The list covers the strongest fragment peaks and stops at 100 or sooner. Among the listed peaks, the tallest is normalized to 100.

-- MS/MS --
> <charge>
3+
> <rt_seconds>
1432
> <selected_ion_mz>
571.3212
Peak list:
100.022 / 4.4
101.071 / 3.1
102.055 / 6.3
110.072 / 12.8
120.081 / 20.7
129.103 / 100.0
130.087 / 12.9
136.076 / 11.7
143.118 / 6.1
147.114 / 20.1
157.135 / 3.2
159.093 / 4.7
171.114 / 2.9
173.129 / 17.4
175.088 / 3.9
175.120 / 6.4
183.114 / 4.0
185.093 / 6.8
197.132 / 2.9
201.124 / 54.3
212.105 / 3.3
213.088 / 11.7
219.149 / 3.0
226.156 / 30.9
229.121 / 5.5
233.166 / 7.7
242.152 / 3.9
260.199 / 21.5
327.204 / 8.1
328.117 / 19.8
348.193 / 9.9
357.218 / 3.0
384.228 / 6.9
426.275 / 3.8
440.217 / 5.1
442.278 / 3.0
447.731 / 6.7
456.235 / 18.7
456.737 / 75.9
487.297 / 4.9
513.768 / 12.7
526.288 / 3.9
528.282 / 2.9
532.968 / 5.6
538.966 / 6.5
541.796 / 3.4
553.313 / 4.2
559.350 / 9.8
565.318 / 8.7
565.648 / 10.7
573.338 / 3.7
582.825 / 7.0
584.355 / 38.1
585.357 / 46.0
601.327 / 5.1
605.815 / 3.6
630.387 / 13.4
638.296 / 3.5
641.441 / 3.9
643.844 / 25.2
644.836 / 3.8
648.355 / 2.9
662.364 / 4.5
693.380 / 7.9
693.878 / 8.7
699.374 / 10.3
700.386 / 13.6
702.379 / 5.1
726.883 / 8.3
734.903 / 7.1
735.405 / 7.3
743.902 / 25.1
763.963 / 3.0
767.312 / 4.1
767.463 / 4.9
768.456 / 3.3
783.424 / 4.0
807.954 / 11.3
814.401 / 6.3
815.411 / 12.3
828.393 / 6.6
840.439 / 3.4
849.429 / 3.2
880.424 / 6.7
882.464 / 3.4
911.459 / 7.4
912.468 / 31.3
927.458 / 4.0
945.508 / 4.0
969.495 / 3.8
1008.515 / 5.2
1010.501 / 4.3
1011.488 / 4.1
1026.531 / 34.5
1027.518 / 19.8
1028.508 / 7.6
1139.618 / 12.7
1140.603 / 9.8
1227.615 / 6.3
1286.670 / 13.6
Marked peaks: 129.103 y1-H2O, 1026.531 y10, 226.156 b2, 643.844 y12++, 743.902 y14++, 260.199 y2, 120.081 imm F, 147.114 y1, 1286.670 y12, 630.387 y6, 130.087 y1-NH3, 110.072 imm H, 1139.618 y11, 513.768 y10++, 807.954 y15++, 565.648 parent-NH3+++, 348.193 internal-TVF, 559.350 y5, 693.878 y13++ iso1, 565.318 parent-H2O+++, 726.883 b14++, 327.204 b3, 693.380 y13++, 735.405 y14-H2O++ iso1, 734.903 y14-H2O++, 384.228 y7++, 102.055 imm E, 1008.515 y10-H2O, 662.364 b13++, 945.508 b9, 783.424 b15++, 242.152 internal-AGL, 969.495 y9, 426.275 b4, 573.338 b5, 605.815 b12++, 882.464 y8, 541.796 b10++
Top candidate: PKTVFLGSDHAGLELK, 0.99
Modifications: none | Precursor mass error: +6.6 ppm | Bond coverage: 15 of 15 | From protein: Ribose 5-phosphate isomerase B (rpiB, A0A4P6I1B0) | Protein positions: 2-17 | Measured neutral mass: 1710.942 Da

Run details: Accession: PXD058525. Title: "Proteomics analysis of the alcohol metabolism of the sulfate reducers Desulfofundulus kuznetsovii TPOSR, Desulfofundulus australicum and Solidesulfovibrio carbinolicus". The sample: material: cells; genotype: wild type; treatment: electron donor: methanol; dose: 20 mM; medium: sulfate basal medium with cobalt and vitamin B12; time: mid-exponential phase. The protease here was trypsin. Mass spectrometer: Orbitrap Exploris 480. Fragmentation method: HCD.